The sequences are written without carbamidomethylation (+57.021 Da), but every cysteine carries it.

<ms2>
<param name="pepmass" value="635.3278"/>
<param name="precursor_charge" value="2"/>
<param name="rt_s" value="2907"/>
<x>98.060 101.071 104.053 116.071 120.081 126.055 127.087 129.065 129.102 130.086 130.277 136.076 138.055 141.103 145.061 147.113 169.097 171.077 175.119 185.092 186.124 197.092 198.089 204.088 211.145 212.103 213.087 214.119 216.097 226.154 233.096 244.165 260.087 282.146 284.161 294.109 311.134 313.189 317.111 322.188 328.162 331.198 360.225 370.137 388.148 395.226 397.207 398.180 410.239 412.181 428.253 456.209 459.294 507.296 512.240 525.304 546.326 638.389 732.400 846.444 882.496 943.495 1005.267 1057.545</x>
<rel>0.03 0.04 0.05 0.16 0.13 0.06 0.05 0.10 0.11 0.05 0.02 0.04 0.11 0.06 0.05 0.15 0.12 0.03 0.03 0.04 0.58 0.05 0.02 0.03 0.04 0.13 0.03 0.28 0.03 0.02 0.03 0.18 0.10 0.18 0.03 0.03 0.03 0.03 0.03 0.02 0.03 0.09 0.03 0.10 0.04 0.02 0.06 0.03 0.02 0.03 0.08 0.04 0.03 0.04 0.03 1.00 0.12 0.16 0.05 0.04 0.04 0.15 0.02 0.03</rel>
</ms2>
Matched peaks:
a2	101.071
imm. M	104.053
b2	129.065
y1-H2O	129.102
y1-NH3	130.086
y1	147.113
b3-H2O	198.089
b3	216.097
y2-H2O	226.154
y2	244.165
internal SGD	260.087
internal PPS	282.146
y3-H2O	313.189
internal GSGD	317.111
y3	331.198
b5-H2O	370.137
b5	388.148
internal LPPS	395.226
y4-H2O	410.239
y4	428.253
y5-H2O	507.296
y5	525.304
y6	638.389
y8	882.496
Rank 1: AGSGDMLLPPSPK
Confidence: 0.99
Modifications: none
Formula: C55H92N14O18S
Theoretical neutral mass: 1268.6435 Da
Error: -1.9 ppm
Bonds covered: 9 of 12
Source protein: SEC7 domain-containing protein (ARFGEF3, A0ABI7WZY0)
Residues: 2025-2037
Species: Felis catus
Neutral mass: 1268.641 Da
Order taken from the database: A1-G2, G4-D5, M6-L7

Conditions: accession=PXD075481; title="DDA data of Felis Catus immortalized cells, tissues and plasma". Derived from Felis catus. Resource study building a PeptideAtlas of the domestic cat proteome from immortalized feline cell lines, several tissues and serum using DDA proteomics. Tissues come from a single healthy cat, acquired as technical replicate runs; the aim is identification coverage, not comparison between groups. Recorded for this sample: material: brain tissue; health: healthy. Protease: trypsin. These are HCD spectra acquired on Q Exactive HF.